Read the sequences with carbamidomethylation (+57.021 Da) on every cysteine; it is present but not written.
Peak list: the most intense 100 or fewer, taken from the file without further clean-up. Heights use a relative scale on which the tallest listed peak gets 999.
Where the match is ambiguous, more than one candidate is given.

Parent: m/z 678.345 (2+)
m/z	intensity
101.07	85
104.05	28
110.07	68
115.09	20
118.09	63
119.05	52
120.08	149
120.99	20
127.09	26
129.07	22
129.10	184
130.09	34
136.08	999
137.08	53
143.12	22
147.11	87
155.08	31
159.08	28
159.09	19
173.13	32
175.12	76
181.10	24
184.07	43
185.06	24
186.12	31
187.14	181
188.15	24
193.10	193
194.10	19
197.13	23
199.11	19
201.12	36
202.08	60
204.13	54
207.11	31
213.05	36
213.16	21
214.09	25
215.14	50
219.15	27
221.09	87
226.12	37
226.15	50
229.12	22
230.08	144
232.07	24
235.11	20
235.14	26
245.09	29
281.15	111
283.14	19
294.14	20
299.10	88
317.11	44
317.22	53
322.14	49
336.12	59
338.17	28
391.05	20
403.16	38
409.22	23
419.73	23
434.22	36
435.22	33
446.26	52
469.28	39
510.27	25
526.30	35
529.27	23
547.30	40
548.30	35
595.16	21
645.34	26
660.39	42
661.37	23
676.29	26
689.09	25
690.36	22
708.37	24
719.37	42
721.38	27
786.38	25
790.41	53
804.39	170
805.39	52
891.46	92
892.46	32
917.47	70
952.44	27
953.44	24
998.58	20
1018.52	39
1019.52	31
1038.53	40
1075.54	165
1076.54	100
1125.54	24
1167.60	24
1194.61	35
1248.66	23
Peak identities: y1 118.09; imm Y 136.08; imm Y isotope 137.08; b2 226.15; y2 281.15; int. TGY 322.14; int. GYD 336.12; y3 338.17; int. ITGY 435.22; b5 469.28; b6 526.30; b11-H2O++ 529.27; b8-H2O 786.38; b8 804.39; b8 isotope 805.39; b9 917.47; b10 1018.52; b10 isotope 1019.52; b11 1075.54; b11 isotope 1076.54
Best hit: KPTAAGYDITGYV
Posterior probability: 0.99
Mods: none | Formula: C62H94N14O20 | Calculated mass: 1354.6769 Da | Explained intensity: 39% | Bond coverage: 8 of 12 | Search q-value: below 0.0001 | Species: Dicentrarchus labrax | Neutral mass: 1354.675 Da
Apparently also in the isolation window: NDSFTACIELGK (2+, m/z 677.82): y1 147.11; y2 204.13; b2 230.08; b3 317.11; y3 317.22; y4 446.26; y6 719.37; y7 790.41; y8 891.46; y9 1038.53

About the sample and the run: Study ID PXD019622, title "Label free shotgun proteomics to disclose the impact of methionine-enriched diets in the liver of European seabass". This one is from Dicentrarchus labrax. Liver protein extracted in urea/thiourea/CHAPS, 2-D cleanup, SP3 preparation, Trypsin/LysC digestion; nanoLC on 50 cm C18 EASY-Spray column coupled to Q Exactive, positive DDA top-10 HCD; TOP3 precursor-intensity label-free quantification. The sample: material: liver; time: 85 days of feeding. Protease used: trypsin. Run on Q Exactive.